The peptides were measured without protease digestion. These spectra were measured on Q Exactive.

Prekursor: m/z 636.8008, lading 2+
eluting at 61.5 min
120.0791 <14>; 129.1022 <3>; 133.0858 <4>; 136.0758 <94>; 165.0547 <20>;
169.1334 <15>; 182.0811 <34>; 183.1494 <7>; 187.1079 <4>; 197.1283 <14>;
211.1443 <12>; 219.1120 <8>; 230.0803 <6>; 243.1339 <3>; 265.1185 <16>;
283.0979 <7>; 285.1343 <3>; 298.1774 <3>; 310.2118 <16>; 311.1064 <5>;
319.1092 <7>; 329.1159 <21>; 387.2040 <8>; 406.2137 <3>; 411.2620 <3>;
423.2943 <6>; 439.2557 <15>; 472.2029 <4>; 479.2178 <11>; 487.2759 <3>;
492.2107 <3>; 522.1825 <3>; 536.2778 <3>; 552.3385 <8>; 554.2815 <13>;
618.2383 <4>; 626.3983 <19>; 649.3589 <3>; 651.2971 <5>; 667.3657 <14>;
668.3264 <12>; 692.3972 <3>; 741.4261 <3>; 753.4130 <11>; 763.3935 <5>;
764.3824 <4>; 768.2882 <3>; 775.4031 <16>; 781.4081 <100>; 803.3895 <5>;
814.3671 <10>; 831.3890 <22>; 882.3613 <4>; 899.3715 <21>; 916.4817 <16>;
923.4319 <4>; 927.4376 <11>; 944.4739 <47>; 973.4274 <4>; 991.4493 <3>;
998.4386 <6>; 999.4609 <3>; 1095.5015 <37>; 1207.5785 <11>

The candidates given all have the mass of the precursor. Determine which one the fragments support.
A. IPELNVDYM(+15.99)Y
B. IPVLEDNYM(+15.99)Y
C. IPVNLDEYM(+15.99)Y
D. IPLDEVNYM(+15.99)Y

IPVLEDNYM(+15.99)Y, choice B. A count of matched b and y ions gives 5 for A, 9 for B, 6 for C and 7 for D.

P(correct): 0.98
Explained peaks:
136.0758	imm Y
169.1334	int(PV-CO)
182.0811	y1
183.1494	a2
197.1283	int(PV)
211.1443	b2
243.1339	int(LE)
265.1185	y2-CH4SO
310.2118	b3
311.1064	y2-H2O
329.1159	y2
423.2943	b4
439.2557	int(PVLE)
472.2029	int(LEDN)
522.1825	int(EDNY)
552.3385	b5
554.2815	int(PVLED)
649.3589	b6-H2O
667.3657	b6
668.3264	int(PVLEDN)
753.4130	a7
763.3935	b7-H2O
764.3824	b7-NH3
781.4081	b7
899.3715	y7-CH4SO
916.4817	a8
927.4376	b8-NH3
944.4739	b8
998.4386	y8-CH4SO
1095.5015	y9-CH4SO